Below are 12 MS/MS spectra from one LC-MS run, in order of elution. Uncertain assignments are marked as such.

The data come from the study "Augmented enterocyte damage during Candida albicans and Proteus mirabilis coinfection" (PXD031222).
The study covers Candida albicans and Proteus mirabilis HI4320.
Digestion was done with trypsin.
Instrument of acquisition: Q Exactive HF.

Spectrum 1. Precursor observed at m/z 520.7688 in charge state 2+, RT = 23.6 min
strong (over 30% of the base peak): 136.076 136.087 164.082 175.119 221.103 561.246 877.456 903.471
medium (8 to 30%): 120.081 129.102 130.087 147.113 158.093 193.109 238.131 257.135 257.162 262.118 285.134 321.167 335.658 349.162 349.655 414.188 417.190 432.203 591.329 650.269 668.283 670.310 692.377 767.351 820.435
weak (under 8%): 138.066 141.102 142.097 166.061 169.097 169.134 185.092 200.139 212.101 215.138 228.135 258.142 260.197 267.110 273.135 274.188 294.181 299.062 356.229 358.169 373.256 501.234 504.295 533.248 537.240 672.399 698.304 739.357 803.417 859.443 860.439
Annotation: 175.119 (y1 +R); 274.188 (y2 +V); 373.256 (y3 +V); 504.295 (y4 +M); 591.329 (y5 +S); 692.377 (y6 +T); 820.435 (y7 +Q); 877.456 (y8 +G); 164.082 (b1 +[Delta:H(2)C(2)]-H); 221.103 (b2 +G); 349.162 (b3 +Q); 537.240 (b5 +TS); 668.283 (b6 +M); 767.351 (b7 +V); 158.093 (y1-NH3); 257.162 (y2-NH3); 356.229 (y3-NH3); 859.443 (y8-H2O); 432.203 (b4-H2O); 650.269 (b6-H2O); 136.087 (a1); 193.109 (a2); 321.167 (a3); 739.357 (a7)
Sequence: [Delta:H(2)C(2)]-HGQTSMVVR
Estimated confidence: 90%
Modifications: an acetaldehyde adduct on the N-terminus; Theoretical neutral mass: 1039.5233 Da; Mass error: -0.2 ppm; Observed mass: 1039.523 Da

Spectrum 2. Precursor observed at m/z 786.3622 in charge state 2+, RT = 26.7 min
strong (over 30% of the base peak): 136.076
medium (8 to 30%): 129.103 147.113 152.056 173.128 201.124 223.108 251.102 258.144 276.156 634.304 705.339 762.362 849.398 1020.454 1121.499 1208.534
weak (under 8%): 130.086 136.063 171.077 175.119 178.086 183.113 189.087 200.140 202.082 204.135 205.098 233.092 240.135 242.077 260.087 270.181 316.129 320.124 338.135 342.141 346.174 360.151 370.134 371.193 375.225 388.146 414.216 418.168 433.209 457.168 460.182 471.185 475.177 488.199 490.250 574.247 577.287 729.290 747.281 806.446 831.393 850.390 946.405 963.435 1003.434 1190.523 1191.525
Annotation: 147.113 (y1 +K); 276.156 (y2 +E); 375.225 (y3 +V); 490.250 (y4 +D); 577.287 (y5 +S); 634.304 (y6 +G); 705.339 (y7 +A); 762.362 (y8 +G); 849.398 (y9 +S); 963.435 (y10 +N); 1020.454 (y11 +G); 1121.499 (y12 +T); 1208.534 (y13 +S); 201.124 (b2 +IS); 129.103 (y1-H2O); 130.086 (y1-NH3); 258.144 (y2-H2O); 831.393 (y9-H2O); 946.405 (y10-NH3); 1003.434 (y11-NH3); 1190.523 (y13-H2O); 1191.525 (y13-NH3); 183.113 (b2-H2O); 346.174 (b3-H2O); 433.209 (b4-H2O); 173.128 (a2); 171.077 (internal-ST-H2O); 189.087 (internal-ST); 202.082 (internal-NS); 223.108 (internal-SY-CO); 233.092 (internal-SY-H2O); 242.077 (internal-GSD-H2O); 251.102 (internal-SY); 260.087 (internal-GSD); 320.124 (internal-SYS-H2O); 338.135 (internal-SYS); 360.151 (internal-STGN); 136.076 (imm Y)
Sequence: ISYSTGNSGAGSDVEK
Estimated confidence: 99%
Modifications: none; Theoretical neutral mass: 1570.7111 Da; Mass error: -0.8 ppm; Observed mass: 1570.710 Da; Cleavage: one end was not made by the enzyme

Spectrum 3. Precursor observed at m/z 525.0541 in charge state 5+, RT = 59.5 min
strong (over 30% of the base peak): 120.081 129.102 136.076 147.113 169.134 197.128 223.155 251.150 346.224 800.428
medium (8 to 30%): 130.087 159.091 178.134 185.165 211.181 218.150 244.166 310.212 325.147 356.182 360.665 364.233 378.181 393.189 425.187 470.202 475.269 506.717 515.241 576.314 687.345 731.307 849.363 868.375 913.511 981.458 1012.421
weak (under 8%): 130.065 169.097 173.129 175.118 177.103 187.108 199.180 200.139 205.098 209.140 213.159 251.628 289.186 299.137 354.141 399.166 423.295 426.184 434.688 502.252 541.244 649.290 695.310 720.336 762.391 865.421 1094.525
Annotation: 147.113 (y1 +K); 218.150 (y2 +A); 378.181 (y3 +C[Carbamidomethyl]); 515.241 (y4 +H); 731.307 (y6 +TD); 868.375 (y7 +H); 434.688 (y7++); 981.458 (y8 +L); 1094.525 (y9 +I); 502.252 (b4); 251.628 (b4++); 649.290 (b5 +M[Oxidation]); 325.147 (b5++); 720.336 (b6 +A); 360.665 (b6++); 849.363 (b7 +E); 425.187 (b7++); 1012.421 (b8 +Y); 506.717 (b8++); 129.102 (y1-H2O); 130.087 (y1-NH3); 200.139 (y2-H2O); 426.184 (y7-NH3++); 356.182 (b3-H2O); 209.140 (a2); 310.212 (internal-PVI); 354.141 (internal-HTD); 364.233 (internal-ILH); 423.295 (internal-PVIL); 136.076 (imm Y)
Sequence: HVHQM[Oxidation]AEYYGVPVILHTDHC[Carbamidomethyl]AK
Estimated confidence: 99%
Modifications: oxidation on M5 and carbamidomethylation on C20; Theoretical neutral mass: 2620.2315 Da; Mass error: +1.0 ppm; Observed mass: 2620.234 Da; Cleavage: one end was not made by the enzyme

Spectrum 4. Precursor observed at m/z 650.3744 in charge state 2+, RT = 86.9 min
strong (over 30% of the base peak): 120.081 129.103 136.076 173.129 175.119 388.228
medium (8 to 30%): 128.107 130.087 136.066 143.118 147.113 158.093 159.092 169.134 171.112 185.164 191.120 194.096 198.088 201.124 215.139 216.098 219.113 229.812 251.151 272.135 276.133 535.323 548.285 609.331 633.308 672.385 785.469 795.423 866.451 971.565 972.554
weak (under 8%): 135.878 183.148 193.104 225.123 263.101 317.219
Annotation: 147.113 (y1 +K); 317.219 (y3 +GL); 535.323 (y5 +FA); 672.385 (y6 +H); 785.469 (y7 +I); 971.565 (y9 +SV); 201.124 (b2 +SI); 129.103 (y1-H2O); 130.087 (y1-NH3); 173.129 (a2); 143.118 (internal-GL-CO); 171.112 (internal-GL); 191.120 (internal-FA-CO); 198.088 (internal-QS-H2O); 216.098 (internal-QS); 219.113 (internal-FA); 251.151 (internal-IH); 276.133 (internal-FAG); 120.081 (imm F)
Sequence: SIQSVIHFAGLK
Estimated confidence: 99%
Modifications: none; Theoretical neutral mass: 1298.7347 Da; Mass error: -0.3 ppm; Observed mass: 1298.734 Da; Cleavage: one end was not made by the enzyme

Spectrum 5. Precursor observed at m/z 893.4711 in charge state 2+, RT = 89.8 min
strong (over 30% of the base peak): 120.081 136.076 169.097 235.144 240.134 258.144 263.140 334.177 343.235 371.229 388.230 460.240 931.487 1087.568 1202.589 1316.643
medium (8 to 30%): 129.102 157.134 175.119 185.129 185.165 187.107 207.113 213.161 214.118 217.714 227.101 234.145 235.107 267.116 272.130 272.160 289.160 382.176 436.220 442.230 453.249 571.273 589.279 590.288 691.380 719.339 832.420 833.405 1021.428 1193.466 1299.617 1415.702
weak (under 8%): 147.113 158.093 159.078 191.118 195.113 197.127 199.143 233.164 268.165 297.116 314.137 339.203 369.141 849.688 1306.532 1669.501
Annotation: 175.119 (y1 +R); 289.160 (y2 +N); 388.230 (y3 +V); 590.288 (y5 +SD); 719.339 (y6 +E); 832.420 (y7 +L); 931.487 (y8 +V); 1087.568 (y10 +GV); 1202.589 (y11 +N[Deamidated]); 1316.643 (y12 +N); 1415.702 (y13 +V); 187.107 (b2 +VS); 258.144 (b3 +A); 371.229 (b4 +I); 158.093 (y1-NH3); 272.130 (y2-NH3); 1299.617 (y12-NH3); 169.097 (b2-H2O); 240.134 (b3-H2O); 343.235 (a4); 157.134 (internal-AI-CO); 159.078 (internal-SA); 185.129 (internal-AI); 185.165 (internal-IV-CO); 199.143 (internal-VV); 213.161 (internal-IV); 214.118 (internal-VN); 272.160 (internal-SAI); 442.230 (internal-IVNN[Deamidated])
Sequence: VSAIVNN[Deamidated]GVVLESDVNR
Estimated confidence: 99%
Modifications: deamidation on N7; Theoretical neutral mass: 1784.9268 Da; Mass error: +0.5 ppm; Observed mass: 1784.928 Da

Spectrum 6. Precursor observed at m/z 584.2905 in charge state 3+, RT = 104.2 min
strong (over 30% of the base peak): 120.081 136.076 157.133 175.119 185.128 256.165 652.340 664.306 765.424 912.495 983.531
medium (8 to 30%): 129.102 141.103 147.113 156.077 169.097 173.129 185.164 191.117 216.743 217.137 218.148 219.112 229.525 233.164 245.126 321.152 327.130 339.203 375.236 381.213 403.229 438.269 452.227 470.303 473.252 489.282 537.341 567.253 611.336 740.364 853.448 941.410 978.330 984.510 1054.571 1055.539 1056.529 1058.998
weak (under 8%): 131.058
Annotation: 175.119 (y1 +R); 452.227 (y3 +NY); 567.253 (y4 +D); 664.306 (y5 +P); 941.410 (y8 +GGY); 169.097 (b2 +PA); 339.203 (b4 +LG); 438.269 (b5 +V); 537.341 (b6 +V); 141.103 (a2); 256.165 (internal-GVV); 327.130 (internal-PDN); 136.076 (imm Y)
Sequence: PALGVVMAAGGYPDNYR
Estimated confidence: 99%
Modifications: none; Theoretical neutral mass: 1749.8508 Da; Mass error: -0.7 ppm; Observed mass: 1749.850 Da

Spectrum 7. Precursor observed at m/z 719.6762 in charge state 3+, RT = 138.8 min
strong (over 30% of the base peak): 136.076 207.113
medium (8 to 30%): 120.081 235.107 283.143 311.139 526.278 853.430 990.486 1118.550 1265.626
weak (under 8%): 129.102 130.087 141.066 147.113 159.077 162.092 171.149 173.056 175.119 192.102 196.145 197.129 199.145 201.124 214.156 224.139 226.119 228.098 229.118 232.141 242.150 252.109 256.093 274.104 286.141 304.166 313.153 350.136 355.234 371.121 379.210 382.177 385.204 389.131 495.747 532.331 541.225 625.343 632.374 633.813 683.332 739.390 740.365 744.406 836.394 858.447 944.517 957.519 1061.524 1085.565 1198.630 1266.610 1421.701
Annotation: 175.119 (y1 +R); 232.141 (y2 +G); 379.210 (y3 +F); 526.278 (y4 +F); 625.343 (y5 +V); 739.390 (y6 +N); 853.430 (y7 +N); 990.486 (y8 +H); 495.747 (y8++); 1061.524 (y9 +A); 1118.550 (y10 +G); 1265.626 (y11 +F); 1421.701 (y13 +GV); 235.107 (b2 +YA); 350.136 (b3 +D); 836.394 (y7-NH3); 207.113 (a2); 141.066 (internal-GT-H2O); 159.077 (internal-GT); 173.056 (internal-DG); 201.124 (internal-DL-CO); 229.118 (internal-DL); 252.109 (internal-HN); 256.093 (internal-DGT-H2O); 274.104 (internal-DGT); 286.141 (internal-DLG); 304.166 (internal-GVF); 389.131 (internal-DGTD); 120.081 (imm F); 136.076 (imm Y)
Sequence: YADGTDLGVFGAHNNVFFGR
Estimated confidence: 99%
Modifications: none; Theoretical neutral mass: 2156.0076 Da; Mass error: -0.4 ppm; Observed mass: 2156.007 Da; Cleavage: one end was not made by the enzyme

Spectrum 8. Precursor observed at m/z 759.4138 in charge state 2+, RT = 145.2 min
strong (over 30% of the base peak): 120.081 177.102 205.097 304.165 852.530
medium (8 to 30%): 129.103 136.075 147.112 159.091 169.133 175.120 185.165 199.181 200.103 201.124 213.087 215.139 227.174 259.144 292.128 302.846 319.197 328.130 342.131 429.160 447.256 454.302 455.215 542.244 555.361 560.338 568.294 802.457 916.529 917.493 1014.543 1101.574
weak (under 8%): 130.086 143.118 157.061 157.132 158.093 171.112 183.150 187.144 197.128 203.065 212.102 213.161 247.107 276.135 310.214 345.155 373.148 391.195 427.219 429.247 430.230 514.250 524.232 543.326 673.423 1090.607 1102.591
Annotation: 147.112 (y1 +K); 319.197 (y3 +TA); 447.256 (y4 +Q); 560.338 (y5 +L); 673.423 (y6 +I); 802.457 (y7 +E); 917.493 (y8 +D); 1014.543 (y9 +P); 1101.574 (y10 +S); 205.097 (b2 +GF); 304.165 (b3 +V); 129.103 (y1-H2O); 130.086 (y1-NH3); 201.124 (y2-NH3); 429.247 (y4-H2O); 430.230 (y4-NH3); 177.102 (a2); 185.165 (internal-VI-CO); 199.181 (internal-IL-CO); 213.087 (internal-PD); 213.161 (internal-VI); 227.174 (internal-IL); 342.131 (internal-PDE); 429.160 (internal-SPDE); 455.215 (internal-PDEI); 568.294 (internal-PDEIL); 120.081 (imm F)
Sequence: GFVISPDEILQTAK
Estimated confidence: 99%
Modifications: none; Theoretical neutral mass: 1516.8137 Da; Mass error: -0.4 ppm; Observed mass: 1516.813 Da; Cleavage: one end was not made by the enzyme

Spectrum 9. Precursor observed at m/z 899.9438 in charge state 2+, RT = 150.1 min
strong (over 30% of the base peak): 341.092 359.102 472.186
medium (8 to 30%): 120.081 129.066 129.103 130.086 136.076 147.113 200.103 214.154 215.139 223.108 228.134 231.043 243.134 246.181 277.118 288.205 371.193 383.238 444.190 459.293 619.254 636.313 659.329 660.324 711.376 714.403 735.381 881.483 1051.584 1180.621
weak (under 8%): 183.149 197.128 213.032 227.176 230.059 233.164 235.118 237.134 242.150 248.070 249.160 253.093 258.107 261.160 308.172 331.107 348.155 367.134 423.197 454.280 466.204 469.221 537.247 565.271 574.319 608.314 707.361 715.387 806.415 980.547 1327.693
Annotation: 147.113 (y1 +K); 246.181 (y2 +V); 459.293 (y4 +NV); 574.319 (y5 +D); 711.376 (y6 +H); 881.483 (y8 +GL); 980.547 (y9 +V); 1051.584 (y10 +A); 1180.621 (y11 +E); 1327.693 (y12 +F); 231.043 (b2 +C[Pyro-carbamidomethyl]S); 359.102 (b3 +Q); 472.186 (b4 +L); 619.254 (b5 +F); 129.103 (y1-H2O); 130.086 (y1-NH3); 213.032 (b2-H2O); 341.092 (b3-H2O); 331.107 (a3); 444.190 (a4); 214.154 (internal-QL-CO); 228.134 (internal-AVG); 233.164 (internal-LF-CO); 242.150 (internal-QL); 253.093 (internal-HD); 261.160 (internal-LF); 277.118 (internal-FE); 308.172 (internal-GLH); 348.155 (internal-FEA); 367.134 (internal-HDN); 423.197 (internal-GLHD); 466.204 (internal-HDNV); 120.081 (imm F)
Sequence: C[Pyro-carbamidomethyl]SQLFEAVGLHDNVVK
Estimated confidence: 75%
Alternative assignments: something else, probability 25%
Observed mass: 1797.873 Da

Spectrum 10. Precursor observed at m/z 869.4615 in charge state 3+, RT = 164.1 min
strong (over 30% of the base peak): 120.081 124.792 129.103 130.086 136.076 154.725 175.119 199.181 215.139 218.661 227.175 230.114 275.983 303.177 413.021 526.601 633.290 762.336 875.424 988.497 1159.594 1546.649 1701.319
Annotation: 175.119 (y1 +R); 303.177 (y2 +Q); 633.290 (y5 +NTD); 762.336 (y6 +E); 875.424 (y7 +I); 988.497 (y8 +L); 227.175 (b2 +IL); 199.181 (a2); 120.081 (imm F)
Sequence: ILSGVFN[Deamidated]GVTTGTSIGLLIENTDQR
Estimated confidence: 90%
Modifications: deamidation on N7; Theoretical neutral mass: 2605.3599 Da; Mass error: +1.1 ppm; Observed mass: 2605.363 Da

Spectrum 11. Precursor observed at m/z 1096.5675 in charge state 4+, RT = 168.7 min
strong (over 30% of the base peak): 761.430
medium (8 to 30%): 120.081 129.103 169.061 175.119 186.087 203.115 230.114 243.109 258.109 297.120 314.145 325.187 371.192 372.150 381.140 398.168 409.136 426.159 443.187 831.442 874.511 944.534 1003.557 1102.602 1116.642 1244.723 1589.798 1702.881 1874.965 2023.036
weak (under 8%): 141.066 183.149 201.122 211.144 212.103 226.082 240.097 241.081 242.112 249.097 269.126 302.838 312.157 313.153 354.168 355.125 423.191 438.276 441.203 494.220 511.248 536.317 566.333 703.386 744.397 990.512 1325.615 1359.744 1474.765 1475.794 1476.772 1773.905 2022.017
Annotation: 175.119 (y1 +R); 536.317 (y4 +FLT); 761.430 (y6 +PQ); 874.511 (y7 +I); 1003.557 (y8 +E); 1116.642 (y9 +L); 1244.723 (y10 +K); 1359.744 (y11 +D); 1474.765 (y12 +D); 1589.798 (y13 +D); 1702.881 (y14 +I); 1773.905 (y15 +A); 1874.965 (y16 +T); 2022.017 (y17 +F); 186.087 (b2 +AN); 314.145 (b3 +Q); 443.187 (b4 +E); 744.397 (y6-NH3); 1102.602 (y19-H2O++); 169.061 (b2-NH3); 297.120 (b3-NH3); 426.159 (b4-NH3); 183.149 (internal-PL-CO); 201.122 (internal-LS); 211.144 (internal-PL); 230.114 (internal-QE-CO); 240.097 (internal-QE-H2O); 242.112 (internal-GPS); 243.109 (internal-NQ); 258.109 (internal-QE); 325.187 (internal-PLN); 371.192 (internal-QEL); 372.150 (internal-NQE); 703.386 (internal-PLNLQH); 120.081 (imm F); 2023.036 (y17 M+1)
Sequence: ANQELSAPLNLQHQIGPSFNTVFTAIDDDKLEIPQFLTR picked at isotope +2
Estimated confidence: 80%
Alternative assignments: something else, probability 20%
Observed mass: 4382.241 Da (M+2 peak)

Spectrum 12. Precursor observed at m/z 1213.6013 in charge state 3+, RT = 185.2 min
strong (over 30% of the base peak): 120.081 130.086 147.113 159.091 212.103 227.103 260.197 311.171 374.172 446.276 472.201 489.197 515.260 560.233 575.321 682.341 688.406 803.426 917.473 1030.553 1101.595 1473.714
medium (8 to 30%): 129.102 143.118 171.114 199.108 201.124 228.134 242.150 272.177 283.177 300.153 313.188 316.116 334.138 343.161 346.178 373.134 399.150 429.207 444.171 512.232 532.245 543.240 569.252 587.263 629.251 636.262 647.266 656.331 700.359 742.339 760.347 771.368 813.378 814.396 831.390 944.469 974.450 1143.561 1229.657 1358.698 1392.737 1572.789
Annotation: 147.113 (y1 +K); 260.197 (y2 +I); 446.276 (y3 +W); 575.321 (y4 +E); 688.406 (y5 +L); 803.426 (y6 +D); 917.473 (y7 +N); 1030.553 (y8 +L); 1101.595 (y9 +A); 1229.657 (y10 +Q); 1358.698 (y11 +E); 1473.714 (y12 +D); 1572.789 (y13 +V); 171.114 (b2 +GI); 300.153 (b3 +E); 587.263 (b6 +GET); 700.359 (b7 +I); 831.390 (b8 +M); 944.469 (b9 +L); 1143.561 (b11 +QA); 129.102 (y1-H2O); 130.086 (y1-NH3); 569.252 (b6-H2O); 682.341 (b7-H2O); 813.378 (b8-H2O); 143.118 (a2); 201.124 (internal-SL); 228.134 (internal-LN); 242.150 (internal-LQ); 313.188 (internal-LQA); 316.116 (internal-EGE); 334.138 (internal-FDA); 343.161 (internal-LND); 346.178 (internal-TIM); 373.134 (internal-DEQ); 444.171 (internal-DEQA); 472.201 (internal-VDEQ); 120.081 (imm F); 159.091 (imm W)
Sequence: GIEGETIMLQAFP[Oxidation]EFDASLVDEQALNDLEWIK picked at isotope +1
Estimated confidence: 90%
Modifications: oxidation on P13; Theoretical neutral mass: 3636.7545 Da; Observed mass: 3637.782 Da (M+1 peak)